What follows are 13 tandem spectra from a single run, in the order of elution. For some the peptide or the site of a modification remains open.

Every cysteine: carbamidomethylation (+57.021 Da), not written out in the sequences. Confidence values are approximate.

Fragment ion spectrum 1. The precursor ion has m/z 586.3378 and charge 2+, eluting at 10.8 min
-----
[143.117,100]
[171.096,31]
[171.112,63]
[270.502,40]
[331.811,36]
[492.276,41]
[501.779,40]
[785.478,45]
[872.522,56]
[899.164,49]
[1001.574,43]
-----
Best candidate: AVESGDKKPIK
Conf.: probable
Alternatives: none
Formula: C51H90N14O17
Calculated mass: 1170.6608 Da
Explained intensity: 64%
Species: Vibrio cholerae
Ion assignments: 143.12 -> a2, 171.11 -> b2, 492.28 -> y9-H2O++, 785.48 -> y7, 872.52 -> y8, 1001.57 -> y9

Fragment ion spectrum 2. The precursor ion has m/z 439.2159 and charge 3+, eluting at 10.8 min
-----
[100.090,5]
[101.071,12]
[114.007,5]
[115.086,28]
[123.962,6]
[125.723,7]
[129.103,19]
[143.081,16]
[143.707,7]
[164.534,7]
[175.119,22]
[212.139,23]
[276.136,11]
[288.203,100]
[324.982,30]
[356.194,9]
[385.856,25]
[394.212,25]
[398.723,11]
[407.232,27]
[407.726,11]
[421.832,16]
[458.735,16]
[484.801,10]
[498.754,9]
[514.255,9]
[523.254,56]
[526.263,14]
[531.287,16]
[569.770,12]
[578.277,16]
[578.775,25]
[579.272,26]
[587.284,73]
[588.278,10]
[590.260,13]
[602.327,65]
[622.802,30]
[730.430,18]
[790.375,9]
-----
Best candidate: AAQEEAARANER
Conf.: secure
Alternatives: none
Formula: C51H86N20O21
Calculated mass: 1314.6276 Da
Explained intensity: 40%
Species: Vibrio cholerae
Ion assignments: 101.07 -> imm(Q), 115.09 -> a2, 143.08 -> b2, 175.12 -> y1, 394.21 -> y7++, 458.74 -> y8++, 523.25 -> y9++, 578.28 -> y10-H2O++, 578.78 -> y10-NH3++, 579.27 -> y10-NH3++ isotope, 587.28 -> y10++, 622.80 -> y11++

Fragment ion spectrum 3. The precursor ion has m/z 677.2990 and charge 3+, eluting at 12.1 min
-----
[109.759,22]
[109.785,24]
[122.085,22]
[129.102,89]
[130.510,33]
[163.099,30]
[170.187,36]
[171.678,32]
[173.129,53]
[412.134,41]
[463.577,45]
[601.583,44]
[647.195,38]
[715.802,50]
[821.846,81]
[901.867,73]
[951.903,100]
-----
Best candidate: KVCPDCSGHDEVDEARR
Conf.: uncertain
Alternatives: none
Ion assignments: 715.80 -> y12++, 821.85 -> y14++, 901.87 -> y15++

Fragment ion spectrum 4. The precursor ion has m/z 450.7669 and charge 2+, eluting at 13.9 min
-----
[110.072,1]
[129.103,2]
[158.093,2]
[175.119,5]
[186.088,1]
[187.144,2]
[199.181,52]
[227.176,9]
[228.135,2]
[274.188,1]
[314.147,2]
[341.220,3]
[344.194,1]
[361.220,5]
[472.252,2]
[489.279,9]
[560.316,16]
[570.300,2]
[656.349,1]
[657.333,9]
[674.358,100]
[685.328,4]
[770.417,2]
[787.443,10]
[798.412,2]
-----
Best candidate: LINAQSVR
Conf.: secure
Alternatives: none
Formula: C38H69N13O12
Calculated mass: 899.5189 Da
Explained intensity: 95%
Species: Vibrio cholerae
Ion assignments: 158.09 -> y1-NH3, 175.12 -> y1, 186.09 -> internal-NA, 199.18 -> a2, 227.18 -> b2, 228.14 -> internal-IN, 274.19 -> y2, 314.15 -> internal-NAQ, 341.22 -> b3, 344.19 -> y3-NH3, 361.22 -> y3, 472.25 -> y4-NH3, 489.28 -> y4, 560.32 -> y5, 656.35 -> y6-H2O, 657.33 -> y6-NH3, 674.36 -> y6, 770.42 -> y7-NH3, 787.44 -> y7

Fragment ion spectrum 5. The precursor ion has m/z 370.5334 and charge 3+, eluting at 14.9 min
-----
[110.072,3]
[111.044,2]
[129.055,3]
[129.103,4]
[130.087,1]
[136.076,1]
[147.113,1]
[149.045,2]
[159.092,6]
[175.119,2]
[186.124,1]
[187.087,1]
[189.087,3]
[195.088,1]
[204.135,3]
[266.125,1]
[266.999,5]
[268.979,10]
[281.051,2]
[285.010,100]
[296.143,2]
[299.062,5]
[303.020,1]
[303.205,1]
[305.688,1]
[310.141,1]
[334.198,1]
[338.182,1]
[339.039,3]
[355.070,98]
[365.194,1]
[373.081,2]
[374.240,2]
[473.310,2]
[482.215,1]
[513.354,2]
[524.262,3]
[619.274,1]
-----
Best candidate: QGWAGHVAVGK
Conf.: probable
Alternatives: none
Formula: C50H76N16O13
Calculated mass: 1108.5778 Da
Explained intensity: 11%
Species: Vibrio cholerae
Ion assignments: 110.07 -> imm(H), 129.10 -> y1-H2O, 130.09 -> y1-NH3, 147.11 -> y1, 159.09 -> imm(W), 186.12 -> y2-H2O, 204.14 -> y2, 303.21 -> y3, 305.69 -> y6++, 310.14 -> b6-H2O++, 334.20 -> y7++, 374.24 -> y4, 473.31 -> y5, 482.22 -> b5-H2O, 619.27 -> b6-H2O

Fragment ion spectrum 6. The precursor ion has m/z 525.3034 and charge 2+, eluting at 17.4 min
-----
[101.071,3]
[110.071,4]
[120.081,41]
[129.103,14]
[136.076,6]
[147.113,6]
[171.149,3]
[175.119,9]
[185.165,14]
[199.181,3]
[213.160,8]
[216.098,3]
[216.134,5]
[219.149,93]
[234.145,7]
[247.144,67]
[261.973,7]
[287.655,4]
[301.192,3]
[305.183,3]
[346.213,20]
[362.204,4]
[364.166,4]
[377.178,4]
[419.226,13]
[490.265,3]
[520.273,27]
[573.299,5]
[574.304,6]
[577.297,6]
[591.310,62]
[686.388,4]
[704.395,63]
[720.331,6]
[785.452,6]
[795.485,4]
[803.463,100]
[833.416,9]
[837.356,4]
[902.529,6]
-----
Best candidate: FVVLATGGASK
Conf.: secure
Alternatives: none
Formula: C48H80N12O14
Calculated mass: 1048.5917 Da
Explained intensity: 87%
Species: Vibrio cholerae
Ion assignments: 120.08 -> imm(F), 129.10 -> y1-H2O, 147.11 -> y1, 185.17 -> internal-VL-CO, 213.16 -> internal-VL, 216.10 -> internal-TGG, 216.13 -> y2-H2O, 219.15 -> a2, 234.15 -> y2, 247.14 -> b2, 305.18 -> y3, 346.21 -> b3, 362.20 -> y4, 419.23 -> y5, 520.27 -> y6, 573.30 -> y7-H2O, 591.31 -> y7, 686.39 -> y8-H2O, 704.40 -> y8, 785.45 -> y9-H2O, 803.46 -> y9, 902.53 -> y10

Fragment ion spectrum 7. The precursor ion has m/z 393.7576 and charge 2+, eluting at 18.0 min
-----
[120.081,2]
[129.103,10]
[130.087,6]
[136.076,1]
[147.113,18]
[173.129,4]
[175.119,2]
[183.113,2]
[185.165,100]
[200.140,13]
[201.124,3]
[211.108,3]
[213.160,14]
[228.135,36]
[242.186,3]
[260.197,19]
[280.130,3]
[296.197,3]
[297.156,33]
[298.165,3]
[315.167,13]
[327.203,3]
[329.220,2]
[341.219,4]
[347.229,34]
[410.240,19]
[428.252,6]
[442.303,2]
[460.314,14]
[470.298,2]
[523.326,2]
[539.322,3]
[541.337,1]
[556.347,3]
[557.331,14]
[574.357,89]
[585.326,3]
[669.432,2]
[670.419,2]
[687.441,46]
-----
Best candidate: VINLSIK
Conf.: secure
Alternatives: none
Formula: C36H67N9O10
Calculated mass: 785.5011 Da
Explained intensity: 91%
Species: Vibrio cholerae
Ion assignments: 129.10 -> y1-H2O, 130.09 -> y1-NH3, 147.11 -> y1, 173.13 -> internal-LS-CO, 183.11 -> internal-LS-H2O, 185.17 -> a2, 200.14 -> internal-IN-CO, 201.12 -> internal-LS, 213.16 -> b2, 228.14 -> internal-IN, 242.19 -> y2-H2O, 260.20 -> y2, 297.16 -> internal-NLS-H2O, 315.17 -> internal-NLS, 327.20 -> b3, 329.22 -> y3-H2O, 341.22 -> internal-INL, 347.23 -> y3, 428.25 -> internal-INLS, 442.30 -> y4-H2O, 460.31 -> y4, 556.35 -> y5-H2O, 557.33 -> y5-NH3, 574.36 -> y5, 669.43 -> y6-H2O, 670.42 -> y6-NH3, 687.44 -> y6

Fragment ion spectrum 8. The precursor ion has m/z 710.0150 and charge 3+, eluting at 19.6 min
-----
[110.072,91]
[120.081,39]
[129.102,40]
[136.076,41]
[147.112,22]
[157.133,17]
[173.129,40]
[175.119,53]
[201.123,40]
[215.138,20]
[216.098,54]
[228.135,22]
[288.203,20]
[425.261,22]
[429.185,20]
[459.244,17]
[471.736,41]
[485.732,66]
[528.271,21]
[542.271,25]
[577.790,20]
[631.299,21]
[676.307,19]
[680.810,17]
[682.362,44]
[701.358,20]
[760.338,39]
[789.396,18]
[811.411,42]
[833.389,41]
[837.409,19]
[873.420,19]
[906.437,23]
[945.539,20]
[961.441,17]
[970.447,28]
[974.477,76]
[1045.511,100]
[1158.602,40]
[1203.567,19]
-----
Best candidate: IGFHNTYHLAYEQEHLR
Conf.: secure
Alternatives: none
Formula: C97H138N28O27
Calculated mass: 2127.0286 Da
Explained intensity: 61%
Species: Vibrio cholerae
Ion assignments: 110.07 -> imm(H), 120.08 -> imm(F), 136.08 -> imm(Y), 175.12 -> y1, 216.10 -> internal-NT, 288.20 -> y2, 425.26 -> y3, 485.73 -> b8++, 542.27 -> b9++, 577.79 -> b10++, 682.36 -> y5, 811.41 -> y6, 833.39 -> b7, 837.41 -> y13++, 970.45 -> b8, 974.48 -> y7, 1045.51 -> y8, 1158.60 -> y9

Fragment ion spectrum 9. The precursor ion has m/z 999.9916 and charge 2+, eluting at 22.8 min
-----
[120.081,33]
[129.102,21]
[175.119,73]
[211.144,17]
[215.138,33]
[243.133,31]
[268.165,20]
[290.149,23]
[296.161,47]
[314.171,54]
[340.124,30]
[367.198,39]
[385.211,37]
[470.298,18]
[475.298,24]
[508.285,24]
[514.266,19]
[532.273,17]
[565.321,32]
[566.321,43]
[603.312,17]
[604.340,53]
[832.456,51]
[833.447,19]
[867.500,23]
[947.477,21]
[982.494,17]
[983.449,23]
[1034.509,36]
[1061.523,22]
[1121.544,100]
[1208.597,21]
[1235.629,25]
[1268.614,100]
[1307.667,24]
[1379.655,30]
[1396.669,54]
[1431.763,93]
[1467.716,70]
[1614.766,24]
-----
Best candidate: ELAAFAQFSSDLDEATKR
Conf.: secure
Alternatives: none
Formula: C87H135N23O31
Calculated mass: 1997.9694 Da
Explained intensity: 68%
Species: Vibrio cholerae
Ion assignments: 120.08 -> imm(F), 175.12 -> y1, 215.14 -> a2, 243.13 -> b2, 290.15 -> internal-AAF, 296.16 -> b3-H2O, 314.17 -> b3, 367.20 -> b4-H2O, 385.21 -> b4, 475.30 -> y4, 514.27 -> b5-H2O, 532.27 -> b5, 603.31 -> b6, 604.34 -> y5, 832.46 -> y7, 947.48 -> y8, 1034.51 -> y9, 1121.54 -> y10, 1268.61 -> y11, 1379.66 -> y12-NH3, 1396.67 -> y12, 1467.72 -> y13, 1614.77 -> y14

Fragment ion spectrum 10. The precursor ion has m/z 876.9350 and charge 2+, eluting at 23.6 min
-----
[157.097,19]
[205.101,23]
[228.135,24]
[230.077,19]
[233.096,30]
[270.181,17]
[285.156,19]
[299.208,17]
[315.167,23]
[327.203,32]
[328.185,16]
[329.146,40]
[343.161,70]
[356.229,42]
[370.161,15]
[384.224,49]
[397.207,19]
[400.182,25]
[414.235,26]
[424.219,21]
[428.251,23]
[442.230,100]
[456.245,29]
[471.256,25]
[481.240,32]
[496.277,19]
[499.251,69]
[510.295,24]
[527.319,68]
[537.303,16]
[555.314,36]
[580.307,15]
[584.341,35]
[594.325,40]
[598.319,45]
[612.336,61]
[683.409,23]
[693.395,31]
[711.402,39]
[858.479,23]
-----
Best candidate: TMLFNINTLQWDEK
Conf.: uncertain
Alternatives: none
Ion assignments: 205.10 -> a2, 233.10 -> b2

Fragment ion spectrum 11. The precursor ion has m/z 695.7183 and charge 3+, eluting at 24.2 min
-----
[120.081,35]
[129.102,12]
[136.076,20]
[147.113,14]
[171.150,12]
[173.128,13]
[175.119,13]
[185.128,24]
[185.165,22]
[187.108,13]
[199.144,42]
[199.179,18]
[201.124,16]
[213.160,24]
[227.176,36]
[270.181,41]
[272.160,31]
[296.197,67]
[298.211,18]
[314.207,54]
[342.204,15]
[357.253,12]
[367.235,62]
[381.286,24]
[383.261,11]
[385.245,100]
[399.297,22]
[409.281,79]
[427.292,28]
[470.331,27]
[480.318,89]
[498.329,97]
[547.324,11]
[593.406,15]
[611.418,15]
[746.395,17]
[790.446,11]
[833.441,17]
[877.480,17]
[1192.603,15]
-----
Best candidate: VLAESGLDIIAAVSLTDAAQK
Conf.: uncertain
Alternatives: none
Ion assignments: 129.10 -> y1-H2O, 147.11 -> y1, 185.17 -> a2, 213.16 -> b2, 746.40 -> y7, 833.44 -> y8

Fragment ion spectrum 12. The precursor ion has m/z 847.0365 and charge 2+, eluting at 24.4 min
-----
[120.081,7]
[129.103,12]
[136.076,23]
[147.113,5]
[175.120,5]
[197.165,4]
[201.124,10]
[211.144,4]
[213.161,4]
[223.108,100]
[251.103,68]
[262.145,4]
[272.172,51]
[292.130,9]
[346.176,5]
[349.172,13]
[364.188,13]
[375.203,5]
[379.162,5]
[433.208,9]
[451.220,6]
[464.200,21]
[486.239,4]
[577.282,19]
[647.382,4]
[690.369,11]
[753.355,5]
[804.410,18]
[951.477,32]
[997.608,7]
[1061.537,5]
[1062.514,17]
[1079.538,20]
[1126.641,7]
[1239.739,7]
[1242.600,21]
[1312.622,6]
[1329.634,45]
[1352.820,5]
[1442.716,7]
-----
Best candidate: KVIILEGILLLTDPR
Conf.: probable
Alternatives: none
Formula: C79H141N19O21
Calculated mass: 1692.0549 Da
Explained intensity: 14%
Species: Vibrio cholerae
Ion assignments: 175.12 -> y1, 211.14 -> b2-NH3, 272.17 -> y2, 997.61 -> y9, 1126.64 -> y10, 1239.74 -> y11, 1352.82 -> y12
Further peaks fit a co-eluting peptide: SYISYQFNLLDSDK/2 at m/z 846.91, with 147.11 -> y1, 251.10 -> b2, 349.17 -> y3, 364.19 -> b3, 451.22 -> b4, 464.20 -> y4, 577.28 -> y5, 690.37 -> y6, 804.41 -> y7, 951.48 -> y8, 1079.54 -> y9, 1242.60 -> y10, 1329.63 -> y11, 1442.72 -> y12

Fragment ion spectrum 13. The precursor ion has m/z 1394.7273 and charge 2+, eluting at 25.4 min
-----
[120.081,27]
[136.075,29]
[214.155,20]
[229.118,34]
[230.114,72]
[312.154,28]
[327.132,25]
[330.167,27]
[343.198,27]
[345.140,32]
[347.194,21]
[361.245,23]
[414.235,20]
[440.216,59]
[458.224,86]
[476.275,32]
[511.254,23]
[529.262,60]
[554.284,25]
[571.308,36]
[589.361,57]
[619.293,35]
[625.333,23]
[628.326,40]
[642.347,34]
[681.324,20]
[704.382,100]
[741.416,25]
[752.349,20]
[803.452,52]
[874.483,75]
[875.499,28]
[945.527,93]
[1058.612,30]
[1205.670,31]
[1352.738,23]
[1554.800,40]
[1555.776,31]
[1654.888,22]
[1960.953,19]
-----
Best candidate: LDTQIAVSGSYVSDFFIAAVDLDLTK
Conf.: probable
Alternatives: none
Formula: C127H198N28O42
Calculated mass: 2787.4218 Da
Explained intensity: 76%
Species: Vibrio cholerae
Ion assignments: 120.08 -> imm(F), 136.08 -> imm(Y), 229.12 -> b2, 230.11 -> internal-TQ, 312.15 -> b3-H2O, 327.13 -> internal-DTQ-H2O, 330.17 -> b3, 343.20 -> internal-TQI, 345.14 -> internal-DTQ, 361.25 -> y3, 414.24 -> internal-TQIA, 440.22 -> b4-H2O, 458.22 -> b4, 476.28 -> y4, 554.28 -> b5-NH3, 571.31 -> b5, 589.36 -> y5, 642.35 -> b6, 704.38 -> y6, 741.42 -> b7, 803.45 -> y7, 874.48 -> y8, 945.53 -> y9, 1058.61 -> y10, 1205.67 -> y11, 1352.74 -> y12, 1554.80 -> y14

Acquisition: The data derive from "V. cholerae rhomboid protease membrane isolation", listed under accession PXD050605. Derived from Vibrio cholerae O1 biovar El Tor str. N16961. Membrane fractions of Vibrio cholerae wild type, a glpG deletion mutant and an rssP insertion mutant were compared by label-free proteomics. The aim was to find proteins that need the rhomboid proteases GlpG or RssP for membrane localization. The digestion used trypsin. The instrument was Orbitrap Fusion Lumos.